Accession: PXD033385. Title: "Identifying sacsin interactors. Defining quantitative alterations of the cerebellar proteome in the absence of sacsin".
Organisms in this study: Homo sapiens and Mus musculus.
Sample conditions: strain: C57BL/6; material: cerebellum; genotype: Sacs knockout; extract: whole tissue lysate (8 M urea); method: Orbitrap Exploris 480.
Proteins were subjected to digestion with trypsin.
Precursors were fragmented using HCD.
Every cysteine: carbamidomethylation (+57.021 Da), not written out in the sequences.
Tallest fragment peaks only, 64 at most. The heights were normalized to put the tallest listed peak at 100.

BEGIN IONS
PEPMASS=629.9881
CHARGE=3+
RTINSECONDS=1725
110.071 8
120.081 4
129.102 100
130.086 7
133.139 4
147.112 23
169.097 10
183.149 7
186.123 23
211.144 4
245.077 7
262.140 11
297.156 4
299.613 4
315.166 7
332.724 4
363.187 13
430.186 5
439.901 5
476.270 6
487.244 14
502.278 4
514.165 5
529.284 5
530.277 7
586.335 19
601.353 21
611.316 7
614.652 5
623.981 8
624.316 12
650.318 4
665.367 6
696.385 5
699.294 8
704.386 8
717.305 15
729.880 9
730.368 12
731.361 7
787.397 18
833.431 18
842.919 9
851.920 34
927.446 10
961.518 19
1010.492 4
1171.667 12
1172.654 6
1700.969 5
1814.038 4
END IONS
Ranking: {"GKEDEGTPIKEDIITDK": 0.99}
Calculated monoisotopic mass: 1886.9473 Da
Error: -2.6 ppm
Matched intensity: 77%
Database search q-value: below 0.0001
From protein: Sodium channel protein type 2 subunit alpha (Scn2a, B1AWN6)
Location: 1938-1954
Organism: Mus musculus
Residues the ladder does not order: G1-K2, G6-T7, P8-I9
Ions assigned:
129.102 → y1-H2O
851.920 → y15++
186.123 → b2
147.112 → y1
586.335 → y10++
961.518 → y8
833.431 → y7
787.397 → y14++
717.305 → b7
363.187 → y3
624.316 → precursor-NH3+++
1171.667 → y10
262.140 → y2
169.097 → b2-NH3
927.446 → b9
729.880 → y13++
842.919 → y15-H2O++
699.294 → b7-H2O
623.981 → precursor-H2O+++
704.386 → y6
130.086 → y1-NH3
245.077 → internal-ED
315.166 → b3
183.149 → internal-PI-CO
476.270 → y4
665.367 → y12++
529.284 → y9-NH3++
430.186 → b4
650.318 → b12++
211.144 → internal-PI
297.156 → b3-H2O